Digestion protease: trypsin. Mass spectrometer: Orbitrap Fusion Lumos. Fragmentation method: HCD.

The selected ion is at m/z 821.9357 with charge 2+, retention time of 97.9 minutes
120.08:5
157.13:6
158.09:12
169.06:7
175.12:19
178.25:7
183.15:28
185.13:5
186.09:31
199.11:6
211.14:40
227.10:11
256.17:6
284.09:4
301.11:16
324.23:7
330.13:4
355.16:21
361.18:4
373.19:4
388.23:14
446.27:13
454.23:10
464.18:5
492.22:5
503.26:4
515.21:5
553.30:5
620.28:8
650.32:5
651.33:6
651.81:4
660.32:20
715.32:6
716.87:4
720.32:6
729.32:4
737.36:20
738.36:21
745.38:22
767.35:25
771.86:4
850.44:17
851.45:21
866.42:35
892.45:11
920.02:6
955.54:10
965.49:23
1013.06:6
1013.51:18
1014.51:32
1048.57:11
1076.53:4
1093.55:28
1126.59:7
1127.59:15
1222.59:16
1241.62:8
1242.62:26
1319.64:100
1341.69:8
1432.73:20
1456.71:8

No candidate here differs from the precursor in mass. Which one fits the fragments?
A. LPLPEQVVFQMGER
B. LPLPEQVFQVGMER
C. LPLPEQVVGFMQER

Option A, LPLPEQVVFQMGER.

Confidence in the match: 99%
Matched peaks: 120.08 (imm F) | 158.09 (y1-NH3) | 175.12 (y1) | 183.15 (a2) | 199.11 (internal-PE-CO) | 211.14 (b2) | 227.10 (internal-PE) | 324.23 (b3) | 355.16 (internal-PEQ) | 361.18 (y3) | 454.23 (internal-PEQV) | 492.22 (y4) | 553.30 (internal-PEQVV) | 620.28 (y5) | 651.33 (y11-H2O^2+) | 651.81 (y11-NH3^2+) | 660.32 (y11^2+) | 716.87 (y12^2+) | 767.35 (y6) | 866.42 (y7) | 965.49 (y8) | 1076.53 (y9-NH3) | 1093.55 (y9) | 1222.59 (y10) | 1319.64 (y11) | 1432.73 (y12)
Probable second peptide in the scan: NADVDLYISFDNVR, 2+, precursor 820.90. Ions: 186.09 (b2) | 301.11 (b3) | 388.23 (y3) | 503.26 (y4) | 650.32 (y5) | 737.36 (y6) | 850.44 (y7) | 1013.51 (y8) | 1126.59 (y9) | 1241.62 (y10)